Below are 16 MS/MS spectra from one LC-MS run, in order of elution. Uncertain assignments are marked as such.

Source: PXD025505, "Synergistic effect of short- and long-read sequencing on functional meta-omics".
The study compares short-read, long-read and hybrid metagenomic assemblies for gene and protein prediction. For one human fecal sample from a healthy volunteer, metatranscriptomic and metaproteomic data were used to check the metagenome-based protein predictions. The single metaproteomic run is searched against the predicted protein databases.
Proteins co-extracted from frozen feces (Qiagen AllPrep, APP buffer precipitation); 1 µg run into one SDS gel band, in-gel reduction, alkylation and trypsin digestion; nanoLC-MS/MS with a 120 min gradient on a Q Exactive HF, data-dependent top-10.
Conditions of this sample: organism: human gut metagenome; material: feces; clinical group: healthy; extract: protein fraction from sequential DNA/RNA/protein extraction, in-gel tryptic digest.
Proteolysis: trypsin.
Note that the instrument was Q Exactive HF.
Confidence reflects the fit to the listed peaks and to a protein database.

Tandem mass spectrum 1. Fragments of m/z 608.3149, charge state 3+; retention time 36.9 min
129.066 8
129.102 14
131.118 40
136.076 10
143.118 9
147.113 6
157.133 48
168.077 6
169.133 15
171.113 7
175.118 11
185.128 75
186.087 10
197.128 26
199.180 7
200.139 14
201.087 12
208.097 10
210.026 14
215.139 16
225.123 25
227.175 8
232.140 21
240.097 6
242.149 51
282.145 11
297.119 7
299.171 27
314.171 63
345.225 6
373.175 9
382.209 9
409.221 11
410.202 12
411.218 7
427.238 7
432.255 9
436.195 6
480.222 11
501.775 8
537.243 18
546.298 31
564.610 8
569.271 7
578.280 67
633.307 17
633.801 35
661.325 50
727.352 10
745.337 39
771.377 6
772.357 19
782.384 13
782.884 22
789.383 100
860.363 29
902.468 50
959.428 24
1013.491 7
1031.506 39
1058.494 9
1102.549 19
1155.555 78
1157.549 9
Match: LQQGLQPVVDHATC[Propionamide]SR (prob. 75%)
Measured neutral mass: 1821.923 Da
Interpreted peaks: y_1 (175.118), b_2-NH3 (225.123), b_2 (242.149), internal-QGL (299.171), internal-VVD (314.171), y_6 2+ (373.175), b_4-H2O (409.221), b_4-NH3 (410.202), y_3 (436.195), y_8 2+ (480.222), y_4 (537.243), y_10-H2O 2+ (569.271), y_10 2+ (578.280), y_11-H2O 2+ (633.307), y_11-NH3 2+ (633.801), y_13 2+ (727.352), y_6 (745.337), y_14-H2O 2+ (782.384), y_14-NH3 2+ (782.884), y_7 (860.363), y_8 (959.428), y_9 (1058.494), y_10 (1155.555)

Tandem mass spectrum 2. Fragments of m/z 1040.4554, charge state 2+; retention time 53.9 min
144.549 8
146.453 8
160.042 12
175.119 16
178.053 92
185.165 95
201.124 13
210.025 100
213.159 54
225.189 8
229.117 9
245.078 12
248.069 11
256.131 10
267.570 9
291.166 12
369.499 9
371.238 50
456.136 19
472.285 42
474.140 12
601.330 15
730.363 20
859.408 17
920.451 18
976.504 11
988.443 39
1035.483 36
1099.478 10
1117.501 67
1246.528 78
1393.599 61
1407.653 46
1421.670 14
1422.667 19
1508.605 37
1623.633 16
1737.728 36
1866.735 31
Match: IVEDNDFEEEEEETPVR selected as M+1 (prob. 95%)
Explained intensity: 59%; Measured neutral mass: 2078.896 Da (M+1 peak); Order taken from the database: I1-V2, D4-N5, P15-V16
Interpreted peaks: y_1 (175.119), a_2 (185.165), b_2 (213.159), internal-VE (229.117), y_3 (371.238), y_4 (472.285), internal-EDND (474.140), y_5 (601.330), y_6 (730.363), y_7 (859.408), y_8 (988.443), y_9-H2O (1099.478), y_9 (1117.501), y_10 (1246.528), y_11 (1393.599), y_12 (1508.605), y_14 (1737.728), y_15 (1866.735)

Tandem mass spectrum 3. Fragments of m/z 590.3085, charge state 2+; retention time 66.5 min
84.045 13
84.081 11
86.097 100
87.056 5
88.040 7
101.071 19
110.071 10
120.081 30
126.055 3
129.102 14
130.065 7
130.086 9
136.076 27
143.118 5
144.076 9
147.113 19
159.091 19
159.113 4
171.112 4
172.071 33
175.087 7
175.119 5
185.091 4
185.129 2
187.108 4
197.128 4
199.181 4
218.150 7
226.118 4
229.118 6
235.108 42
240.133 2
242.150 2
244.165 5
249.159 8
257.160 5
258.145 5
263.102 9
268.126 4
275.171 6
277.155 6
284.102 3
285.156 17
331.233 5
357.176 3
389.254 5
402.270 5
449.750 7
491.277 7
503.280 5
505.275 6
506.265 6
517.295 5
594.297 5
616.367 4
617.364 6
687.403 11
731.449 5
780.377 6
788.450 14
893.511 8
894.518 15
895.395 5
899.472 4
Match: DFQTGLDALAK selected as M+1 (prob. 99%)
Explained intensity: 54%; Measured neutral mass: 1178.602 Da (M+1 peak); Order taken from the database: D1-F2, G5-L6
Interpreted peaks: immonium Q-NH3 (84.045), immonium K-NH3 (84.081), immonium L/I (86.097), a_1 (88.040), immonium Q (101.071), immonium F (120.081), y_1-H2O (129.102), y_1-NH3 (130.086), internal-GL-CO (143.118), y_1 (147.113), internal-GL (171.112), internal-AL (185.129), y_2 (218.150), internal-LD (229.118), a_2 (235.108), b_2 (263.102), y_3 (331.233), internal-GLDA (357.176), y_4 (402.270), y_9-H2O 2+ (449.750), y_5 (517.295), y_7 (687.403), y_8 (788.450)

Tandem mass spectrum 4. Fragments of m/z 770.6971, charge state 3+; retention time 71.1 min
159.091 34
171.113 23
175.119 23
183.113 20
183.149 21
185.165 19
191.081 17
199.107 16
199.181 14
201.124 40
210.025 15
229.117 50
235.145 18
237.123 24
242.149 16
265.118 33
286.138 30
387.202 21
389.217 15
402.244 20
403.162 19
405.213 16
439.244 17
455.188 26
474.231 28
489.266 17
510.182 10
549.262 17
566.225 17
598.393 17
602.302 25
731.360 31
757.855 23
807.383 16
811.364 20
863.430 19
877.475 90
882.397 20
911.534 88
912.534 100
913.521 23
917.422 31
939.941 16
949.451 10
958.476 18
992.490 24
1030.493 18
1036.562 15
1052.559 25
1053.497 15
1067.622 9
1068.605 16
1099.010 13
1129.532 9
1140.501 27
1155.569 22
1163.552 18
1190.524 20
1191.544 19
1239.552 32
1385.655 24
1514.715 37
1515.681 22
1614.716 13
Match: IN[Deamidated]GFTYVETEYDPYKNEVK (prob. 98%)
Explained intensity: 27%; Measured neutral mass: 2309.069 Da; Order taken from the database: F4-Y6, T9-E10, P13-K15, N16-K19
Interpreted peaks: a_2 (201.124), b_2 (229.117), b_3 (286.138), internal-PYK (389.217), y_7 2+ (439.244), y_4 (489.266), y_12 2+ (757.855), y_13 2+ (807.383), y_7 (877.475), y_8 (992.490), y_18 2+ (1099.010), y_9 (1155.569), y_11 (1385.655), y_12 (1514.715)

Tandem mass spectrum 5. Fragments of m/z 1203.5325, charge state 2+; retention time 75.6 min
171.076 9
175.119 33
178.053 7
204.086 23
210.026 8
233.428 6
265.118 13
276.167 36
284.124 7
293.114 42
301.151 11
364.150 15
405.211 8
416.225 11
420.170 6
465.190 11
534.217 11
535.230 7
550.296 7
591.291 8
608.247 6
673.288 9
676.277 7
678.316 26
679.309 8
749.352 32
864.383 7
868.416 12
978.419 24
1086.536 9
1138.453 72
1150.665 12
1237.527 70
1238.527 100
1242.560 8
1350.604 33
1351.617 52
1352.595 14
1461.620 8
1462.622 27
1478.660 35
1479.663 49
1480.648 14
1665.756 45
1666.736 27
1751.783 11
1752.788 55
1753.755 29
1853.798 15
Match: YEATSTSWQ[Deamidated]IVC[Carbamidomethyl]NDASWETR selected as M+1 (prob. 65%); else YEATSTSWQIVC[Carbamidomethyl]NDASWETR selected as M+2 (prob. 25%)
Either deamidation, or the instrument picked a heavier isotope.
Measured neutral mass: 2405.050 Da (M+1 peak)
Interpreted peaks for the first candidate: y_1 (175.119), a_2 (265.118), y_2 (276.167), b_2 (293.114), b_3 (364.150), y_3 (405.211), b_4 (465.190), b_5-H2O (534.217), y_4 (591.291), y_5 (678.316), y_6 (749.352), y_7 (864.383), y_8 (978.419), y_9 (1138.453), y_10 (1237.527), y_10 M+1 (1238.527), y_11 (1350.604), y_11 M+1 (1351.617), y_12-H2O (1461.620), y_12-NH3 (1462.622), y_12 (1479.663), y_13 (1665.756), y_14 (1752.788), y_15 (1853.798)

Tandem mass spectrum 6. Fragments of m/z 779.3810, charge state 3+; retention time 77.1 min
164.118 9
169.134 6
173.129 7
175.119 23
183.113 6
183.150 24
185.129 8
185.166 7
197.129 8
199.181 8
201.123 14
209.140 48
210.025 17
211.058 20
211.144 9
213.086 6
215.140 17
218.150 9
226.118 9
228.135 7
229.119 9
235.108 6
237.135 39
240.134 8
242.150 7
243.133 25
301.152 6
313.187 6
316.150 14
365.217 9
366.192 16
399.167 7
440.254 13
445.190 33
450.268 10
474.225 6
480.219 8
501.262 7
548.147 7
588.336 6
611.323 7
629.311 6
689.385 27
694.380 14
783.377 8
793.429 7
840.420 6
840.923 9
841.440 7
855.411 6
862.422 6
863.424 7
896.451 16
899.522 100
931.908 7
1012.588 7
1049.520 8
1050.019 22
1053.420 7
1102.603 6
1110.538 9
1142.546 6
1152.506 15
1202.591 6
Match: SDIEIAQEC[Carbamidomethyl]EM[Oxidation]LPITQIAEK selected as M+2 (prob. 85%)
Explained intensity: 27%; Measured neutral mass: 2335.121 Da (M+2 peak); Order taken from the database: S1-I3, I5-A6, Q7-M11, P13-I14, Q16-K20
Interpreted peaks: internal-IAQ (313.187), b_3 (316.150), internal-PITQ (440.254), b_4 (445.190), y_8 2+ (450.268), y_5 (588.336), b_6 (629.311), y_6 (689.385), y_8 (899.522), y_9 (1012.588)

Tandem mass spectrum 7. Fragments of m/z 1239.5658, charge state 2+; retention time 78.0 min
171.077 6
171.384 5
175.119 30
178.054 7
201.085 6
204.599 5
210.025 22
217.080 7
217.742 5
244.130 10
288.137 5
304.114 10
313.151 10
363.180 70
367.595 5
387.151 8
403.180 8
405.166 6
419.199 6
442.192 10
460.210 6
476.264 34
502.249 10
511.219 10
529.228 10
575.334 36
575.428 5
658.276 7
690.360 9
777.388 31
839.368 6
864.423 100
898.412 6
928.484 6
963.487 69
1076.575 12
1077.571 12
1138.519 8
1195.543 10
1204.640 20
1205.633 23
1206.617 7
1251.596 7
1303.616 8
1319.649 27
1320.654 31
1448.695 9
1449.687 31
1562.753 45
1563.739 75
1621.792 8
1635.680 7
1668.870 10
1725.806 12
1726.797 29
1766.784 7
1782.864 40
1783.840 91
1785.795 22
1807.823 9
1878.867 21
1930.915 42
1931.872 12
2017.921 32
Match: AATSESFGYNEDQ[Deamidated]IVSSDVIGMR selected as M+1 (prob. 70%); else AATSESFGYN[Deamidated]EDQIVSSDVIGMR selected as M+1 (prob. 20%)
Measured neutral mass: 2477.117 Da (M+1 peak)
Interpreted peaks for the first candidate: y_1 (175.119), internal-SE (217.080), b_3 (244.130), internal-SES (304.114), b_4-H2O (313.151), y_3 (363.180), b_5-H2O (442.192), b_5 (460.210), y_4 (476.264), b_6-H2O (529.228), y_5 (575.334), y_6 (690.360), y_7 (777.388), y_8 (864.423), y_9 (963.487), y_10 (1076.575), y_10 M+1 (1077.571), y_11 (1205.633), y_12-NH3 (1303.616), y_12 (1320.654), y_13 (1449.687), y_14 (1563.739), y_15 (1726.797), y_16-NH3 (1766.784), y_16 (1783.840), y_17 (1930.915), y_18 (2017.921)

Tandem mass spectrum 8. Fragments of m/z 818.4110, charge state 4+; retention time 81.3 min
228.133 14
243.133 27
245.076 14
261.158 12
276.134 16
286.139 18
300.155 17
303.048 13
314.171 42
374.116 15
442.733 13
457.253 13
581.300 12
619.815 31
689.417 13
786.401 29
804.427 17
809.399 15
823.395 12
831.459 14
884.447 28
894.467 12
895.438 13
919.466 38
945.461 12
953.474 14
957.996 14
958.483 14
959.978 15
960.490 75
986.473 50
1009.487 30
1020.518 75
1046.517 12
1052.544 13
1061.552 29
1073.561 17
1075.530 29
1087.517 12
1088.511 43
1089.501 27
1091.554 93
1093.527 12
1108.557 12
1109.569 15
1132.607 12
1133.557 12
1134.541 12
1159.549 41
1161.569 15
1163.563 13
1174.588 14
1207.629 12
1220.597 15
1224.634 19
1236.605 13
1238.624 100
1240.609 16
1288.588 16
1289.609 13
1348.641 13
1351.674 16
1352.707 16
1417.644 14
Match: ALEAGEEVEKLNYVDEEIFATDDTVDKVK selected as M+1 (prob. 75%); else ALEAGEEVEKLN[Deamidated]YVDEEIFATDDTVDKVK (prob. 10%)
Either deamidation, or the instrument picked a heavier isotope.
Measured neutral mass: 3269.615 Da (M+1 peak)
Interpreted peaks for the first candidate: b_3 (314.171), internal-DEE (374.116), y_11 2+ (619.815), y_6 (689.417), y_8 (919.466), y_9 (1020.518), y_10 (1091.554), y_11 (1238.624)

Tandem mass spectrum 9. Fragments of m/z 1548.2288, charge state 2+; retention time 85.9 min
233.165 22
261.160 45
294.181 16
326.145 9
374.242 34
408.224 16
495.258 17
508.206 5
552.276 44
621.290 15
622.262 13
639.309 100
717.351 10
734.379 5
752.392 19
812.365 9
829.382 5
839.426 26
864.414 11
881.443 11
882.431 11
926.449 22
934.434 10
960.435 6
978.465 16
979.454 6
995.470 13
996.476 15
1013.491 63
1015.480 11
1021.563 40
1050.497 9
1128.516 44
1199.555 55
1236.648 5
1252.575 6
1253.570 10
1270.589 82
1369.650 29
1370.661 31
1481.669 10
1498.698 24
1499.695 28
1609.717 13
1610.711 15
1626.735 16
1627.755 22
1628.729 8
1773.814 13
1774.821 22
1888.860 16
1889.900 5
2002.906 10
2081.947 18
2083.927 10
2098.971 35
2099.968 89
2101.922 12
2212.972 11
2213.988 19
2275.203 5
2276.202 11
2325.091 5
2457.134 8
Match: FLLYTNENPNN[Deamidated]FQEVAADSSSISGSNFK selected as M+1 (prob. 25%); else FLLYTNENPNNFQ[Deamidated]EVAADSSSISGSNFK selected as M+1 (prob. 25%); else FLLYTNENPNNFQEVAADSSSISGSNFK selected as M+2 (prob. 15%); else FLLYTNEN[Deamidated]PNNFQEVAADSSSISGSNFK selected as M+1 (prob. 10%)
Either deamidation, or the instrument picked a heavier isotope.
Measured neutral mass: 3094.443 Da (M+1 peak)
Interpreted peaks for the first candidate: a_2 (233.165), b_2 (261.160), y_2 (294.181), internal-NPN (326.145), b_3 (374.242), y_3 (408.224), y_4 (495.258), internal-YTNE (508.206), y_5 (552.276), y_6-H2O (621.290), y_6 (639.309), b_6-H2O (734.379), b_6 (752.392), y_8 (839.426), b_7-NH3 (864.414), b_7 (881.443), y_9 (926.449), b_8-NH3 (978.465), b_8 (995.470), y_10-NH3 (996.476), y_10 (1013.491), y_20 2+ (1050.497), y_11 (1128.516), y_12 (1199.555), y_13-H2O (1252.575), y_13-NH3 (1253.570), y_13 (1270.589), y_14 (1369.650), y_14 M+1 (1370.661), y_15-NH3 (1481.669), y_15 (1498.698), y_15 M+1 (1499.695), y_16-NH3 (1609.717), y_16-NH3 M+1 (1610.711), y_16 (1626.735), y_17 (1773.814), y_17 M+1 (1774.821), y_18 (1888.860), y_19 (2002.906), b_18 (2081.947), y_20 (2099.968), y_21 (2213.988)

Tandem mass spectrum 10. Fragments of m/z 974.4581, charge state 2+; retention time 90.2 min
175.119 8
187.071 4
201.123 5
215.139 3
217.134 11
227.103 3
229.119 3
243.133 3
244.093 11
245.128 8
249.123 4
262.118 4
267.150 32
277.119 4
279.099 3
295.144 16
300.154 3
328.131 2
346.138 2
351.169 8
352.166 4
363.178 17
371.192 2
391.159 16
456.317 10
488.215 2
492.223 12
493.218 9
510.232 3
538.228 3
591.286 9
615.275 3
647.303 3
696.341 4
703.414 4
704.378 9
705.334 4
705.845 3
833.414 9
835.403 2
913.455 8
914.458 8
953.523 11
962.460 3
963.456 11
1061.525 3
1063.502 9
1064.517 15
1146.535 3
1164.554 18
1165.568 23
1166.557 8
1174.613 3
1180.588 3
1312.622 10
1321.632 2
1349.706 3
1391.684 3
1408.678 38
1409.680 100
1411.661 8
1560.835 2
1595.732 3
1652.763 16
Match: FFGGEPFTTEEIVEGMR selected as M+2 (prob. 99%)
Explained intensity: 59%; Measured neutral mass: 1946.902 Da (M+2 peak); Order taken from the database: G4-E5, P6-F7, G15-M16
Interpreted peaks: y_1 (175.119), internal-GGE (244.093), internal-FGG (262.118), a_2 (267.150), b_2 (295.144), b_3 (352.166), y_3 (363.178), internal-FGGE (391.159), y_4 (492.223), a_5 (510.232), b_5 (538.228), y_5 (591.286), y_11-H2O 2+ (647.303), y_12-NH3 2+ (696.341), y_6 (704.378), y_7 (833.414), y_8 (962.460), y_8 M+1 (963.456), y_9 (1063.502), y_10-H2O (1146.535), y_10 (1164.554), y_12 (1408.678), y_12 M+1 (1409.680)

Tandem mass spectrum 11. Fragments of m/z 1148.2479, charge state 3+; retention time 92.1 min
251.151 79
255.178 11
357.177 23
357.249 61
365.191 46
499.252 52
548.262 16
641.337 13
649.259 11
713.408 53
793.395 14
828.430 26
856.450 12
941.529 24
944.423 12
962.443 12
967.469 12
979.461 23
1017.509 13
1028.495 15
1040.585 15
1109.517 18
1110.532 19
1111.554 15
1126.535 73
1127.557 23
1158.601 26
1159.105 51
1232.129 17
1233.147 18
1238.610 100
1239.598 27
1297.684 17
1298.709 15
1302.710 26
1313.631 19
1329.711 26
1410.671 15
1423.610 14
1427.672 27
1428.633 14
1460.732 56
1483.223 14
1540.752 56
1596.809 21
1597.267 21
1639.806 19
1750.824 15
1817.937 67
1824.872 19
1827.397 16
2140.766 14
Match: LHNLNSNWFPEGSKPFIYQEVIDLGGEPIK selected as M+1 (prob. 60%)
Measured neutral mass: 3441.722 Da (M+1 peak)
Interpreted peaks: b_2 (251.151), y_3 (357.249), b_3 (365.191), y_7 (713.408), b_7 (793.395), y_8 (828.430), y_9 (941.529), b_8-NH3 (962.443), b_8 (979.461), y_10 (1040.585), b_9-NH3 (1109.517), b_9 (1126.535), y_21 2+ (1158.601), y_21 2+ M+1 (1159.105), y_22 2+ (1232.129), y_12 (1297.684), y_13 (1460.732), b_29-NH3 2+ (1639.806), y_16 (1817.937)

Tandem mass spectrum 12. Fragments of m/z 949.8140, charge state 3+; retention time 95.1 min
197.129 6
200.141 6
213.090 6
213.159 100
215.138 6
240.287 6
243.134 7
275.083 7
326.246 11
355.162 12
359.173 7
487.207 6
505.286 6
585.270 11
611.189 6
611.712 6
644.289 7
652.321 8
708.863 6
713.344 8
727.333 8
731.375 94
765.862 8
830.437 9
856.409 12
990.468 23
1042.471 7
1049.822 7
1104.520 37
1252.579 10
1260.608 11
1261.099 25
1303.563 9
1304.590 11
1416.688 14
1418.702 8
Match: VLIPDSLKEWGFENINC[Carbamidomethyl]VPEQMVK selected as M+2 (prob. 50%); else VLIPDSLKEWGFEN[Deamidated]INC[Carbamidomethyl]VPEQMVK selected as M+1 (prob. 40%)
Either deamidation, or the instrument picked a heavier isotope.
Measured neutral mass: 2846.420 Da (M+2 peak)
Interpreted peaks for the first candidate: internal-VP (197.129), b_2 (213.159), internal-NC[Carbamidomethyl] (275.083), b_3 (326.246), internal-PEQ (355.162), internal-QMV (359.173), y_4 (505.286), internal-PEQMV (585.270), y_6 (731.375), y_7 (830.437), y_8 (990.468), y_9 (1104.520), y_21 2+ (1260.608), y_21 2+ M+1 (1261.099)

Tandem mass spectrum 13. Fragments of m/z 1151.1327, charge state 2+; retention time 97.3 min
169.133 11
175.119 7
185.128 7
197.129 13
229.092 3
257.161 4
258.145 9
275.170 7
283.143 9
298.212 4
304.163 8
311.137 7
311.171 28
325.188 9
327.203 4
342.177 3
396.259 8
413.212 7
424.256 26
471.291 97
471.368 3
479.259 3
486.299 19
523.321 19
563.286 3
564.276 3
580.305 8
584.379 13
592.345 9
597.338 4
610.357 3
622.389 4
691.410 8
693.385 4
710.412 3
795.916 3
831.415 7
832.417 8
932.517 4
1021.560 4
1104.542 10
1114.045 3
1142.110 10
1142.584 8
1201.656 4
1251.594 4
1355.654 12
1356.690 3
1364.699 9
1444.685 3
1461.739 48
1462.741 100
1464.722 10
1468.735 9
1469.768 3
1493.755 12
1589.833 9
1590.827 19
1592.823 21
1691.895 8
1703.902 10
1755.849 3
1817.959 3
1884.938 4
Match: LALANNLKPIFC[Carbamidomethyl]IGEVLEER selected as M+2 (prob. 99%)
Explained intensity: 36%; Measured neutral mass: 2300.251 Da (M+2 peak); Order taken from the database: L1-A2, A4-N6, C12-I13, G14-E18
Interpreted peaks: y_1 (175.119), b_2 (185.128), b_3 (298.212), y_2 (304.163), b_6-NH3 (580.305), b_6 (597.338), b_7-NH3 (693.385), b_7 (710.412), y_7 (831.415), y_7 M+1 (832.417), y_9 (1104.542), y_10 (1251.594), y_11 (1364.699), y_12 (1461.739), y_12 M+1 (1462.741), y_13 (1589.833), y_13 M+1 (1590.827)

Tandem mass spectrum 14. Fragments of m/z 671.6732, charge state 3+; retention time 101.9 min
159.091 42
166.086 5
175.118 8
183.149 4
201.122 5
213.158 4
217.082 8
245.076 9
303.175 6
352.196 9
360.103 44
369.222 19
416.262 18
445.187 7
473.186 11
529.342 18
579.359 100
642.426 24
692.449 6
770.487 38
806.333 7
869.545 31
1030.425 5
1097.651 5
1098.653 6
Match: VM[Oxidation]ELMDAVDNWIPLPPR selected as M+1 (prob. 45%); else VMELM[Oxidation]DAVDNWIPLPPR selected as M+1 (prob. 40%)
Too few site-determining ions to place the modification firmly.
Measured neutral mass: 2011.998 Da (M+1 peak)
Interpreted peaks for the first candidate: immonium W (159.091), y_1 (175.118), y_3-NH3 (352.196), y_3 (369.222), y_5 (579.359), y_6 (692.449), b_7 (806.333)

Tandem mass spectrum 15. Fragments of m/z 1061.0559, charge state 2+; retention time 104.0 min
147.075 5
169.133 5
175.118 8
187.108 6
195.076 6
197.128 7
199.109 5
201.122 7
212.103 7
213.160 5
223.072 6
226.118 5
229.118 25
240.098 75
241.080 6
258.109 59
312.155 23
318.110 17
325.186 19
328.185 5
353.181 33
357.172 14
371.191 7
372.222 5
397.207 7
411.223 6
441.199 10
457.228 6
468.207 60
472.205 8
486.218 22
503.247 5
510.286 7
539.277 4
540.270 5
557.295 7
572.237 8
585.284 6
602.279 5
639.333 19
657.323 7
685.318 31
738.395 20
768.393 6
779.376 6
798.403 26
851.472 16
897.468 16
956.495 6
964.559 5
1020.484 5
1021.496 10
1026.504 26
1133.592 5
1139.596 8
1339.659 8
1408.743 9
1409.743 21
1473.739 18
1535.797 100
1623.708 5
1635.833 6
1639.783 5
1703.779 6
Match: EQIDVPVDEMLIVELYSK selected as M+1 (prob. 99%)
Explained intensity: 65%; Measured neutral mass: 2120.097 Da (M+1 peak); Order taken from the database: E1-Q2, P6-V7, D8-M10, Y16-K18
Interpreted peaks: internal-VP-CO (169.133), internal-VP (197.128), internal-ID-CO (201.122), internal-IV (213.160), internal-ID (229.118), b_2-H2O (240.098), b_2-NH3 (241.080), b_2 (258.109), internal-DVP (312.155), internal-IDV (328.185), b_3-H2O (353.181), internal-QID (357.172), b_3 (371.191), y_3 (397.207), internal-DVPV (411.223), b_4-H2O (468.207), b_4 (486.218), y_4 (510.286), internal-PVDEM (572.237), b_5 (585.284), y_5 (639.333), internal-PVDEML (685.318), y_6 (738.395), y_13 2+ (768.393), y_7 (851.472), y_8 (964.559), y_11 (1339.659), y_13 (1535.797)

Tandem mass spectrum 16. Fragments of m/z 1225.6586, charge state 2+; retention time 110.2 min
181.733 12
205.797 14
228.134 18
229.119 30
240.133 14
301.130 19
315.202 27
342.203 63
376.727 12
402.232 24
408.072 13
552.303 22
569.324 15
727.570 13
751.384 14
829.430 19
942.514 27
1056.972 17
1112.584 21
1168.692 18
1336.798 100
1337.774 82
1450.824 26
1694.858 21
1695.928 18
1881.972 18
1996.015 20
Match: IDIINWDENPAILIENALSPAK selected as M+1 (prob. 90%)
Explained intensity: 58%; Measured neutral mass: 2449.303 Da (M+1 peak); Order taken from the database: I1-D2, I4-N5, W6-E8, P10-A11, E15-L18, P20-K22
Interpreted peaks: internal-IN (228.134), b_2 (229.119), internal-NW (301.130), y_3 (315.202), b_3 (342.203), y_4 (402.232), b_5-NH3 (552.303), b_5 (569.324), y_8 (829.430), y_9 (942.514), y_11 (1168.692), y_13 (1336.798), y_14 (1450.824)